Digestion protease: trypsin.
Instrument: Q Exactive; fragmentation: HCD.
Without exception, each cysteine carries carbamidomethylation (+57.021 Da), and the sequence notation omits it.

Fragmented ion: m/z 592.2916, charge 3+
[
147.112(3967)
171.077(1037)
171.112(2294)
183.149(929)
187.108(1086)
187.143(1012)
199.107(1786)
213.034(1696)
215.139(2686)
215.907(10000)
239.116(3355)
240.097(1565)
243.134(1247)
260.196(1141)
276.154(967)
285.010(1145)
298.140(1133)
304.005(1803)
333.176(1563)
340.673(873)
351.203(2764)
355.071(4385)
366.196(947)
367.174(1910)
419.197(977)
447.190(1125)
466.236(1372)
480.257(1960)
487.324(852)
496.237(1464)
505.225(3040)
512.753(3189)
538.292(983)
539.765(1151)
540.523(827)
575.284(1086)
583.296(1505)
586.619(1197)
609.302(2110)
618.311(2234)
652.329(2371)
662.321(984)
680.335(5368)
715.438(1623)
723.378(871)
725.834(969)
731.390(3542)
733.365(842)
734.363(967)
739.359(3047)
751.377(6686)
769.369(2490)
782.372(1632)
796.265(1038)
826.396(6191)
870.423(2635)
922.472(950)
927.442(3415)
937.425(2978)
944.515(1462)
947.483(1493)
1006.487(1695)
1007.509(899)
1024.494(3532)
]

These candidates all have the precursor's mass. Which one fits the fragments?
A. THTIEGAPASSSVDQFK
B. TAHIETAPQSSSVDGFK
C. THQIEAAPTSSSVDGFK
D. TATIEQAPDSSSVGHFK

C fits best. A count of matched b and y ions gives 3 for A, 7 for B, 16 for C and 3 for D.

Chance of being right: 0.99
Peaks accounted for: [(147.112, "y_1"), (351.203, "y_3"), (466.236, "y_4"), (652.329, "y_6"), (739.359, "y_7"), (826.396, "y_8"), (927.442, "y_9"), (1024.494, "y_10"), (512.753, "y_10++"), (239.116, "b_2"), (367.174, "b_3"), (480.257, "b_4"), (609.302, "b_5"), (680.335, "b_6"), (340.673, "b_6++"), (751.377, "b_7"), (1006.487, "y_10-H2O"), (539.765, "y_11-NH3++"), (575.284, "y_12-NH3++"), (662.321, "b_6-H2O"), (733.365, "b_7-H2O"), (723.378, "a_7"), (586.619, "prec-NH3+++"), (171.112, "int(PT-CO)"), (187.108, "int(SV)"), (199.107, "int(PT)"), (215.139, "int(IE-CO)"), (243.134, "int(IE)")]